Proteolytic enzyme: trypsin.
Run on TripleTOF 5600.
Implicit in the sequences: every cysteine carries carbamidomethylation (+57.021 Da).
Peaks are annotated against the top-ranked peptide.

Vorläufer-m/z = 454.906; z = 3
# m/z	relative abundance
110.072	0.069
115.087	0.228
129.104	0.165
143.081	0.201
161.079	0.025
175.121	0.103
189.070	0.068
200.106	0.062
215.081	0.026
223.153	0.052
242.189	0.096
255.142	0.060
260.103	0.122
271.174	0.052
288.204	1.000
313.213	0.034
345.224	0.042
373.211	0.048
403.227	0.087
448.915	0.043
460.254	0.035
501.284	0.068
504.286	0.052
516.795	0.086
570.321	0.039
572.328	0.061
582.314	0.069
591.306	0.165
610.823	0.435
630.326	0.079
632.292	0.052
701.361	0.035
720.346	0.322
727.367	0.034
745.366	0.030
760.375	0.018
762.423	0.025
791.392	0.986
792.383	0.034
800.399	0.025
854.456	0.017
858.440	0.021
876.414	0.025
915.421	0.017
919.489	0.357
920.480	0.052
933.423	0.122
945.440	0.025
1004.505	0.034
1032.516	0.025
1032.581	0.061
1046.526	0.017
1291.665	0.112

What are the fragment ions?
175.121 -> y1, 288.204 -> y2, 403.227 -> y3, 504.286 -> y4, 591.306 -> y5, 720.346 -> y6, 791.392 -> y7, 919.489 -> y8, 460.254 -> y8^2+, 1032.581 -> y9, 516.795 -> y9^2+, 582.314 -> y10^2+, 610.823 -> y11^2+, 1291.665 -> y12, 143.081 -> b2, 200.106 -> b3, 572.328 -> b6, 271.174 -> y2-NH3, 115.087 -> a2, 189.070 -> int GM, 242.189 -> int LK

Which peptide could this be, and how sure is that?
AAGMLKAESTDIR (confidence 0.99)

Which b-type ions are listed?
b2, b3 and b6.

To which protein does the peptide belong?
Protein disulfide-isomerase (LOC109081070, A0A8C1N0N3), residues 61 to 73 (not unique: other genes encoding it, 7).